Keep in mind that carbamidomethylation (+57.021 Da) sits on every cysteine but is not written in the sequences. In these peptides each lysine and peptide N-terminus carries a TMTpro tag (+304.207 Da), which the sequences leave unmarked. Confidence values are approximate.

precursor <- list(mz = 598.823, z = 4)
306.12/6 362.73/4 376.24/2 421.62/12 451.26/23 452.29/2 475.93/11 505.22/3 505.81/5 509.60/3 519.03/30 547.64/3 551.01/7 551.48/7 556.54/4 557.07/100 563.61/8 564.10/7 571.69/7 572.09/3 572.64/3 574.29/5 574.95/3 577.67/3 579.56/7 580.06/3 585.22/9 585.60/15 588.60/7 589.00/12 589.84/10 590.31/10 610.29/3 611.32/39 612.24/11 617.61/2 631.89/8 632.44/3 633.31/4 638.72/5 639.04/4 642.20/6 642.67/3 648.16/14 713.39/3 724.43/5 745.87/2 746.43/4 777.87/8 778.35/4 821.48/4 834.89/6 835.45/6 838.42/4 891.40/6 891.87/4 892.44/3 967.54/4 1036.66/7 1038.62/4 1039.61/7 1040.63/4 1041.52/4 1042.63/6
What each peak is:
mz,ion
557.07,b_9+++ or y_6-H2O++
611.32,y_2
519.03,y_10+++ or b_8+++
451.26,y_1
648.16,b_11+++
421.62,b_6+++
475.93,b_7+++
612.24,y_2 isotope
724.43,y_3
967.54,y_5
452.29,y_1 isotope
Candidate sequences: {"TKGDHDYENLCK": 0.99}
Theoretical neutral mass: 2391.2674 Da
Matched intensity: 47%
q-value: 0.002
From protein: Glycosyl hydrolase family 109 protein (KY5_0521, A0A291Q1E4)
Location: 137-148
Measured neutral mass: 2391.263 Da
Termini: one end was not made by the enzyme

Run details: The specimen is from Streptomyces formicae. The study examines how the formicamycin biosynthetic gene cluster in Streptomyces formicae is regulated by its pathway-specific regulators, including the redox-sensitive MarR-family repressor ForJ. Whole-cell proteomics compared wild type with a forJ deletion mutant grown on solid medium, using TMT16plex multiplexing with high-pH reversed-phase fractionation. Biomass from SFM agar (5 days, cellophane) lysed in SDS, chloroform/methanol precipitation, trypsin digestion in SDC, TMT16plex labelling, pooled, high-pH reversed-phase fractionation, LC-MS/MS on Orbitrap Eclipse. Sample details: material: whole-cell biomass; medium: SFM agar; time: 5 days growth. The peptides come from proteins digested with trypsin. Spectra were acquired by CID fragmentation; the instrument was Orbitrap Eclipse. Fragment tolerance: 0.5 m/z.